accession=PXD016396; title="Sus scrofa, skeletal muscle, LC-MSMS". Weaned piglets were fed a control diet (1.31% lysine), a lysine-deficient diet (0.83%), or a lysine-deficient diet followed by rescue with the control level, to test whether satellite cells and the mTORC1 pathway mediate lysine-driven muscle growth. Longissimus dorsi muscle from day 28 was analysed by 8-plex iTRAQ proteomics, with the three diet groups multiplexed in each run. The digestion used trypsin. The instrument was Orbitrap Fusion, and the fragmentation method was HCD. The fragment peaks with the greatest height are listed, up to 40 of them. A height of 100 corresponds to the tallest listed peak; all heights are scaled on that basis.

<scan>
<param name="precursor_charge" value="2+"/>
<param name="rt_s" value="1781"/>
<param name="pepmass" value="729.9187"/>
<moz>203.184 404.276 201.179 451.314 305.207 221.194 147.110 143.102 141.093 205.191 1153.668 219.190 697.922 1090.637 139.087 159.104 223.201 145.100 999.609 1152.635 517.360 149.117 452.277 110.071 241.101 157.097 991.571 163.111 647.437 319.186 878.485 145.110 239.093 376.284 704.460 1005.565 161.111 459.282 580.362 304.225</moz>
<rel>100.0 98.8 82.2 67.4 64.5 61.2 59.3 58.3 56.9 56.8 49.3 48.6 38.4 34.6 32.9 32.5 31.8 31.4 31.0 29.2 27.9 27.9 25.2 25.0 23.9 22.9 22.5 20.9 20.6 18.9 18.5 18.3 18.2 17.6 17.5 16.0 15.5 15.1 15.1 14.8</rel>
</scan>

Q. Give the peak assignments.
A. y1 +K[+304.2054] = 451.314, y2 +E = 580.362, b1 +[+304.2054]-V = 404.276, b2 +L = 517.360, y5-CH4SO = 878.485, y6-CH4SO = 991.571, a1 = 376.284, precursor-CH4SO^2 = 697.922

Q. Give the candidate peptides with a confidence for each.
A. [+304.2054]-VLSQM[+15.9949]EK[+304.2054] - 0.95